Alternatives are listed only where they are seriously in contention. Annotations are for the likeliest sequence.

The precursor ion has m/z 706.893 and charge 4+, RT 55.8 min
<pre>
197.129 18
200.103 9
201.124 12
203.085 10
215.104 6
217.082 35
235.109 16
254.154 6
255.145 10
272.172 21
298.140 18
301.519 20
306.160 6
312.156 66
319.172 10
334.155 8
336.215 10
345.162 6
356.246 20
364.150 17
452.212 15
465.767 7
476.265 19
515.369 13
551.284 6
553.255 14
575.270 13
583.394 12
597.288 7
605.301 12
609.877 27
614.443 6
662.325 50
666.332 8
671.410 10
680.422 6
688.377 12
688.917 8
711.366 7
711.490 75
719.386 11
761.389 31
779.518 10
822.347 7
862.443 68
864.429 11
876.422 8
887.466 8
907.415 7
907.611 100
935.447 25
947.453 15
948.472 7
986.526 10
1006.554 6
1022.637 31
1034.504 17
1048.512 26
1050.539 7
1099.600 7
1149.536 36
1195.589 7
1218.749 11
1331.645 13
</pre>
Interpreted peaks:
* 515.369 = y(4)
* 614.443 = y(5) +V
* 711.490 = y(6) +P
* 356.246 = y(6)^2
* 907.611 = y(8) +PV
* 1022.637 = y(9) +D
* 1218.749 = y(11) +PV
* 609.877 = y(11)^2
* 688.917 = y(13)^2 +GT
* 203.085 = b(2) +AM
* 345.162 = b(4) +AA
* 553.255 = b(6) +AH
* 822.347 = b(9) +PDG
* 935.447 = b(10) +I
* 1034.504 = b(11) +V
* 1149.536 = b(12) +D
* 575.270 = b(12)^2
* 1331.645 = b(14)-H2O
* 666.332 = b(14)-H2O^2
* 1048.512 = b(22)-H2O^2
* 197.129 = int. PV
* 201.124 = int. LS
* 215.104 = int. VD
* 312.156 = int. PVD
* 597.288 = int. PDGIVD
Best hit: AMAAAHPDGIVDLSVGTPVDPVPVVIRK [99%]
Intensity explained: 51% | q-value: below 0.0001 | Measured neutral mass: 2823.543 Da | Stretches of unproven order: A1-M2, A5-H6, P7-G9, L13-V15, G16-T17, P18-V19, P21-V22, V25-K28

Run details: Source species: Streptomyces peucetius subsp. caesius. The proteins were cleaved with trypsin. Tandem mass spectra were obtained on Q Exactive HF by means of HCD fragmentation.